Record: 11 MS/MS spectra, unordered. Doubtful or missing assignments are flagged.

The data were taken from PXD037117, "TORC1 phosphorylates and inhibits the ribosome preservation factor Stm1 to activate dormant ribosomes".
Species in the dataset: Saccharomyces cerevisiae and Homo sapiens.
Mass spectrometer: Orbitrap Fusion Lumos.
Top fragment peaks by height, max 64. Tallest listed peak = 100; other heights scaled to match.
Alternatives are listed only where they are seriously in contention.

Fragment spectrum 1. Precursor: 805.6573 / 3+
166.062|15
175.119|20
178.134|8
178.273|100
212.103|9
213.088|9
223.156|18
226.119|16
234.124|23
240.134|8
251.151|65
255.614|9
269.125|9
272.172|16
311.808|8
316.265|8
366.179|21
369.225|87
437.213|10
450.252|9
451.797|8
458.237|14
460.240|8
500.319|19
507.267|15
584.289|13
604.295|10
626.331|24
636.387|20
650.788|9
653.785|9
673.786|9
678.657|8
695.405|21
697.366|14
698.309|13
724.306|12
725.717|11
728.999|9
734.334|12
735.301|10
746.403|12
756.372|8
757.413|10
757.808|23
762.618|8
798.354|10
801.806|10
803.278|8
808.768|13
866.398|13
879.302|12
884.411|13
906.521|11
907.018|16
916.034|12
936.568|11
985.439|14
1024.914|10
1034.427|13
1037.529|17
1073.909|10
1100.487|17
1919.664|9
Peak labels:
* 175.119 = y1
* 272.172 = y2
* 369.225 = y3
* 724.306 = y6
* 251.151 = b2
* 366.179 = b3
* 626.331 = b5
* 697.366 = b6
* 884.411 = y8-98
* 1100.487 = y10-98
* 1073.909 = y18-18^2
* 223.156 = a2
Peptide matches:
* LHDFLAHS(+79.97)SEESEETSS(+79.97)PPR (very weak, 30%)
* LHDFLAHSS(+79.97)EESEETSS(+79.97)PPR (very weak, 30%)
* LHDFLAHS(+79.97)SEESEET(+79.97)SSPPR (very weak, 10%)
* LHDFLAHSS(+79.97)EESEET(+79.97)SSPPR (very weak, 10%)
Precursor neutral mass: 2413.950 Da

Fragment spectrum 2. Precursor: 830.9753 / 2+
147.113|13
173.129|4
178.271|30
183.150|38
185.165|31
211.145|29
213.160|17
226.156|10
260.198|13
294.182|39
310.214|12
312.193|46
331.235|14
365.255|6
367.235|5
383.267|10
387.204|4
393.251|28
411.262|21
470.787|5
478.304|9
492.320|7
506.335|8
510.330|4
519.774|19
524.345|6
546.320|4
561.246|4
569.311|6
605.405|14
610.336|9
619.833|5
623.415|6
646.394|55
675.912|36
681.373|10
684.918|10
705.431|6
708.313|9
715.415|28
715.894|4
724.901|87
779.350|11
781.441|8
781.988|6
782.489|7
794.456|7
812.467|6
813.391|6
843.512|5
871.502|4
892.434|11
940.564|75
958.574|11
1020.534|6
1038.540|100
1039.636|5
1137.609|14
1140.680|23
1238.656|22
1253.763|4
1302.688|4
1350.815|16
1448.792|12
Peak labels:
* 147.113 = y1
* 260.198 = y2
* 331.235 = y3
* 478.304 = y4
* 646.394 = y6
* 813.391 = y7
* 1038.540 = y9
* 519.774 = y9^2
* 1137.609 = y10
* 569.311 = y10^2
* 1238.656 = y11
* 619.833 = y11^2
* 1448.792 = y13
* 724.901 = y13^2
* 781.441 = y14^2
* 213.160 = b2
* 310.214 = b3
* 524.345 = b5
* 623.415 = b6
* 715.415 = y7-98
* 843.512 = y8-98
* 940.564 = y9-98
* 1020.534 = y9-18
* 470.787 = y9-98^2
* 1039.636 = y10-98
* 1140.680 = y11-98
* 1253.763 = y12-98
* 1350.815 = y13-98
* 675.912 = y13-98^2
* 715.894 = y13-18^2
* 506.335 = b5-18
* 605.405 = b6-18
* 185.165 = a2
* 781.988 = prec-98^2
* 183.150 = internal-LP-28
* 211.145 = internal-LP
* 226.156 = internal-PK
* 294.182 = internal-PIT-18
* 312.193 = internal-PIT
* 387.204 = internal-PAFA
* 411.262 = internal-PITV
* 561.246 = internal-PKS(+79.97)PA
* 708.313 = internal-PKS(+79.97)PAF
* 782.489 = prec-98^2 M+1
Peptide matches:
* VLPITVPKS(+79.97)PAFALK (very strong, 99%)
Modifications: phosphorylation on S9
Elemental formula: C77H130N17O21P
Monoisotopic mass: 1659.9365 Da
Precursor neutral mass: 1659.936 Da

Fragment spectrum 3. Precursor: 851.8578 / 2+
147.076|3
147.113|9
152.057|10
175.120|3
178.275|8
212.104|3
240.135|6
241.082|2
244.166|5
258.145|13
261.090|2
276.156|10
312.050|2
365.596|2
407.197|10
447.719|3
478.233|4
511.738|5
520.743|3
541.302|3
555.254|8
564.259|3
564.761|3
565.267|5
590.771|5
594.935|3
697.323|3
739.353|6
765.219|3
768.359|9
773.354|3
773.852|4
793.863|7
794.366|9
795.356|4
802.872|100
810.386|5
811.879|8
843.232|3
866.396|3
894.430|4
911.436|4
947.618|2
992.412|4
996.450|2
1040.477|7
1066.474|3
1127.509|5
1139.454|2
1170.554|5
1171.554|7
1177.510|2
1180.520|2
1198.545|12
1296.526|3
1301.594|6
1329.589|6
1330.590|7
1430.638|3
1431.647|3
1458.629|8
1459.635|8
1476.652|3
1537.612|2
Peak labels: no assignments
Peptide matches: not identified
Precursor neutral mass: 1701.701 Da

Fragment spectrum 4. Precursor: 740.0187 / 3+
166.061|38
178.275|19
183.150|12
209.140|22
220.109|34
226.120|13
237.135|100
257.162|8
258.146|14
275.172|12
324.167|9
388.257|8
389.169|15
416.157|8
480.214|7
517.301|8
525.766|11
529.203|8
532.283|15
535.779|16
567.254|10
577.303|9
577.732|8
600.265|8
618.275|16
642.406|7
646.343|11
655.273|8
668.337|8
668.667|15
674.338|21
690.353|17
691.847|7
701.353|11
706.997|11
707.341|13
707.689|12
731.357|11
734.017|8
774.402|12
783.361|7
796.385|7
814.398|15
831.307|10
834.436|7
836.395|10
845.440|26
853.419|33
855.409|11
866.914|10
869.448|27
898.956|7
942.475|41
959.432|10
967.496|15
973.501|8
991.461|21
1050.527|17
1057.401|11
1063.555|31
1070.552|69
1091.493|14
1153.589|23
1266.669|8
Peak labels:
* 275.172 = y2
* 388.257 = y3
* 517.301 = y4
* 646.343 = y5
* 774.402 = y6
* 845.440 = y7
* 973.501 = y8
* 1070.552 = y9
* 535.779 = y9^2
* 991.461 = y17^2
* 706.997 = y18^3
* 237.135 = b2
* 324.167 = b3
* 655.273 = b6
* 783.361 = b7
* 967.496 = b9
* 257.162 = y2-18
* 258.146 = y2-17
* 1153.589 = y10-98
* 577.303 = y10-98^2
* 1266.669 = y11-98
* 834.436 = y15-98^2
* 898.956 = y16-98^2
* 942.475 = y17-98^2
* 836.395 = b8-18
* 1050.527 = b10-98
* 525.766 = b10-98^2
* 866.914 = b16-98^2
* 209.140 = a2
* 734.017 = prec-18^3
* 226.120 = internal-PQ
* 707.341 = y18^3 M+1
Peptide matches:
* VHSESDKAIT(+79.97)PQAQEELQK (very strong, 99%)
Modifications: phosphorylation on T10
Elemental formula: C90H149N26O37P
Monoisotopic mass: 2217.0315 Da
Precursor neutral mass: 2217.034 Da

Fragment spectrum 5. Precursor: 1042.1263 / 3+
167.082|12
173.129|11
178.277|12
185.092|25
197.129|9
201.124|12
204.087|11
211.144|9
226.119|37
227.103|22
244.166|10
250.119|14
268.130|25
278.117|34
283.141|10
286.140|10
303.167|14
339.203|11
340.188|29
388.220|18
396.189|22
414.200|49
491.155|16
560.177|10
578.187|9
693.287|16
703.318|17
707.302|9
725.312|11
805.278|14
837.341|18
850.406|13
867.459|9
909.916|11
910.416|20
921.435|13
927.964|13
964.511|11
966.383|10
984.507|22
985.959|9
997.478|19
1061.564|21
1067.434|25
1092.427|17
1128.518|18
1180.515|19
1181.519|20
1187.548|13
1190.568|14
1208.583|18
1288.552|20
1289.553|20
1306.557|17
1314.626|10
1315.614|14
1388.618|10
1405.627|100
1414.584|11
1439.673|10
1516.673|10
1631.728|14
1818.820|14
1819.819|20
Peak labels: no assignments
Peptide matches: none found
Precursor neutral mass: 3123.357 Da

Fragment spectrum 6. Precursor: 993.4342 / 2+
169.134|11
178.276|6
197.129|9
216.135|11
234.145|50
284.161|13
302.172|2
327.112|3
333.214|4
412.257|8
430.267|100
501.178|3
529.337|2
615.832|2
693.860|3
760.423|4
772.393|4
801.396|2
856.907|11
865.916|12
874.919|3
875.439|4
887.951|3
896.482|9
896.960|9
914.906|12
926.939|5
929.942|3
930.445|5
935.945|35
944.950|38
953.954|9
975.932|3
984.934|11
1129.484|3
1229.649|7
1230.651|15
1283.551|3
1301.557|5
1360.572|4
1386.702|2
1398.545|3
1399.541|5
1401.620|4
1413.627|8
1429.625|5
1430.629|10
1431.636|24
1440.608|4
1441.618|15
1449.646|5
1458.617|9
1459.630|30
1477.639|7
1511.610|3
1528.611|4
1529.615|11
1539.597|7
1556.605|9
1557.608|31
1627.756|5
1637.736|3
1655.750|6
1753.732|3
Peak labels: no assignments
Peptide matches: no reliable match
Precursor neutral mass: 1984.854 Da

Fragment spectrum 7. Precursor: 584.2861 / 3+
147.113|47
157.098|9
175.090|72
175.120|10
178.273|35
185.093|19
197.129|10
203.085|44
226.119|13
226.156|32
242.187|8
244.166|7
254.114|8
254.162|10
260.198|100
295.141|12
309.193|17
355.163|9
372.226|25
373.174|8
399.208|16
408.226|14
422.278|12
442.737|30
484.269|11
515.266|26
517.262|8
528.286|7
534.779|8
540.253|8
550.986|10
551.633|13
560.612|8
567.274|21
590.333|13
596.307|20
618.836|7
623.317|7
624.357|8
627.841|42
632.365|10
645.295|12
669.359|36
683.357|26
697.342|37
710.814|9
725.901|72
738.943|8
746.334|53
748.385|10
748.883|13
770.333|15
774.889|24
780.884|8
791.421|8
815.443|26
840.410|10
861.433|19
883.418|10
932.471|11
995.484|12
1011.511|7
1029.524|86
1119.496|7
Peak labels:
* 147.113 = y1
* 260.198 = y2
* 632.365 = y5
* 861.433 = y8
* 932.471 = y9
* 1029.524 = y10
* 515.266 = y10^2
* 627.841 = y12^2
* 774.889 = y14^2
* 840.410 = y15^2
* 560.612 = y15^3
* 203.085 = b2
* 1119.496 = b11
* 746.334 = b14^2
* 242.187 = y2-18
* 1011.511 = y10-18
* 618.836 = y12-18^2
* 669.359 = y13-98^2
* 725.901 = y14-98^2
* 791.421 = y15-98^2
* 399.208 = b4-98
* 624.357 = b6-98
* 697.342 = b14-98^2
* 175.090 = a2
* 551.633 = prec-98^3
* 226.119 = internal-PAG
* 226.156 = internal-PK
* 355.163 = internal-DEK-18
* 373.174 = internal-DEK
Peptide matches:
* AMLT(+79.97)PKPAGGDEKDIK (very strong, 99%)
Modifications: phosphorylation on T4
Elemental formula: C72H124N19O27PS
Monoisotopic mass: 1749.8372 Da
Precursor neutral mass: 1749.836 Da

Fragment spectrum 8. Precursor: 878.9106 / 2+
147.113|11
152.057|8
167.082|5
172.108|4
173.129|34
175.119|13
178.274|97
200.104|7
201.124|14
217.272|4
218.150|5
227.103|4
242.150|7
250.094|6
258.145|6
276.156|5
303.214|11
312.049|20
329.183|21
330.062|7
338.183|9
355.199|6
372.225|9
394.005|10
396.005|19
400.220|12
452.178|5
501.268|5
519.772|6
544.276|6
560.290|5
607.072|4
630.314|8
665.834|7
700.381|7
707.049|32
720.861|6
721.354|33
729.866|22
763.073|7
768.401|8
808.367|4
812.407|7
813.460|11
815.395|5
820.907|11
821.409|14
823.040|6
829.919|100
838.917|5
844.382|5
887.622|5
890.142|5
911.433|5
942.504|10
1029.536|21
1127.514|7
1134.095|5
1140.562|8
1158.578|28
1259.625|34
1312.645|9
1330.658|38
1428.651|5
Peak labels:
* 147.113 = y1
* 276.156 = y2
* 911.433 = y7
* 1127.514 = y9
* 1428.651 = y12
* 201.124 = b2
* 329.183 = b3
* 400.220 = b4
* 501.268 = b5
* 630.314 = b6
* 258.145 = y2-18
* 544.276 = y5-98
* 700.381 = y6-98
* 813.460 = y7-98
* 942.504 = y8-98
* 1029.536 = y9-98
* 1158.578 = y10-98
* 1259.625 = y11-98
* 1330.658 = y12-98
* 665.834 = y12-98^2
* 729.866 = y13-98^2
* 173.129 = a2
* 372.225 = a4
* 829.919 = prec-98^2
* 172.108 = internal-QA-28
* 200.104 = internal-QA
* 242.150 = internal-LQ
Peptide matches:
* SLQATESELRAS(+79.97)QEK (very strong, 99%)
Modifications: phosphorylation on S12
Elemental formula: C68H118N21O31P
Monoisotopic mass: 1755.8040 Da
Precursor neutral mass: 1755.807 Da

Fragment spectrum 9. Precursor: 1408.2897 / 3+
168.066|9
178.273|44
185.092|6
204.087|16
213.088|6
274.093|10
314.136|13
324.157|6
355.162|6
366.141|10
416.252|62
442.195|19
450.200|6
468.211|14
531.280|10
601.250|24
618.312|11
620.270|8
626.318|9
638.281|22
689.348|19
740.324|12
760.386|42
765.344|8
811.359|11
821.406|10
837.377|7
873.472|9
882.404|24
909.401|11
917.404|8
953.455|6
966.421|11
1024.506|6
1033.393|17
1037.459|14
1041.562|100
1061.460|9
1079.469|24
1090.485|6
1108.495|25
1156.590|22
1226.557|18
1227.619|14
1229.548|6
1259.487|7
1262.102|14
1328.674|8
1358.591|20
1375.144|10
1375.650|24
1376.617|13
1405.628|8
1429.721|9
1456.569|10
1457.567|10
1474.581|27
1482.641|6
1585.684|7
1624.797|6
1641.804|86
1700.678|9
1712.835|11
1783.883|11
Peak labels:
* 416.252 = y4
* 531.280 = y5
* 618.312 = y6
* 689.348 = y7
* 760.386 = y8
* 873.472 = y9
* 1041.562 = y11
* 1156.590 = y12
* 1227.619 = y13
* 1328.674 = y14
* 1429.721 = y15
* 1641.804 = y17
* 821.406 = y17^2
* 1712.835 = y18
* 1783.883 = y19
* 1262.102 = y28^2
* 1375.144 = y30^2
* 185.092 = b2
* 314.136 = b3
* 442.195 = b4
* 765.344 = b7
* 909.401 = b9
* 1474.581 = b14
* 1700.678 = b16
* 1079.469 = b11-98
* 1456.569 = b14-18
* 213.088 = internal-PD
* 324.157 = internal-PPE
* 355.162 = internal-PEQ
* 468.211 = internal-PPEGS
* 601.250 = internal-PDTTAD
* 1375.650 = y30^2 M+1
* 1457.567 = b14-18 M+1
Peptide matches:
* SPEQPPEGSST(+79.97)PAEPEPSGGGPSAEAAPDTTADPAIAASDPATK (weak, 60%)
* SPEQPPEGSS(+79.97)TPAEPEPSGGGPSAEAAPDTTADPAIAASDPATK (very weak, 35%)
Precursor neutral mass: 4221.847 Da

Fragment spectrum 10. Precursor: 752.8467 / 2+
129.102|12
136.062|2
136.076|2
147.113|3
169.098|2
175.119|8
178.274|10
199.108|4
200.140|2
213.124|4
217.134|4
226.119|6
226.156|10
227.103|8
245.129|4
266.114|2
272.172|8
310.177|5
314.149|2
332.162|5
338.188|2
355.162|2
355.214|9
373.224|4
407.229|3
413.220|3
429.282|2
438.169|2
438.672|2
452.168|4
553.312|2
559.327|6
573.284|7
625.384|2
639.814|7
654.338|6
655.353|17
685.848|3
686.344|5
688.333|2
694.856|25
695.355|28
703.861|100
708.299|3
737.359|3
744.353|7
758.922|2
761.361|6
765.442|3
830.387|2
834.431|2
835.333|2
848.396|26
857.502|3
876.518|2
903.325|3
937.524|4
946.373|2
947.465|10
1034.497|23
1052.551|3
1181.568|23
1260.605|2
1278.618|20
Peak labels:
* 175.119 = y1
* 946.373 = y8
* 226.156 = b2
* 373.224 = b3
* 559.327 = b5
* 834.431 = b8
* 573.284 = y5-98
* 761.361 = y7-98
* 848.396 = y8-98
* 947.465 = y9-98
* 1034.497 = y10-98
* 1181.568 = y11-98
* 1278.618 = y12-98
* 639.814 = y12-98^2
* 355.214 = b3-18
* 703.861 = prec-98^2
* 199.108 = internal-TP
* 217.134 = internal-PF-28
* 245.129 = internal-PF
* 314.149 = internal-PFS-18
* 332.162 = internal-PFS
Peptide matches:
* KPFSVSSTPT(+79.97)MSR (weak, 60%)
* KPFSVSSTPTMS(+79.97)R (very weak, 35%)
Precursor neutral mass: 1503.679 Da

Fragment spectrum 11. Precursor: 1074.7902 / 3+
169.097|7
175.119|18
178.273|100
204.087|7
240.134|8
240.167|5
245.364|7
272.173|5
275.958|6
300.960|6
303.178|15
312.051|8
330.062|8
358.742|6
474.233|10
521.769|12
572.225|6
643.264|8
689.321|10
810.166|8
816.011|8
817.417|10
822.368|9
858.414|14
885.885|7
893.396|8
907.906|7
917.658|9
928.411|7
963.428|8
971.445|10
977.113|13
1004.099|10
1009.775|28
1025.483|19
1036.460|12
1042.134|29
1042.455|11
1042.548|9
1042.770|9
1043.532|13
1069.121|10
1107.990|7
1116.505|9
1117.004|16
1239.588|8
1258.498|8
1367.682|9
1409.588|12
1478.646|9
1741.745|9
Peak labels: no assignments
Peptide matches: unknown
Precursor neutral mass: 3221.349 Da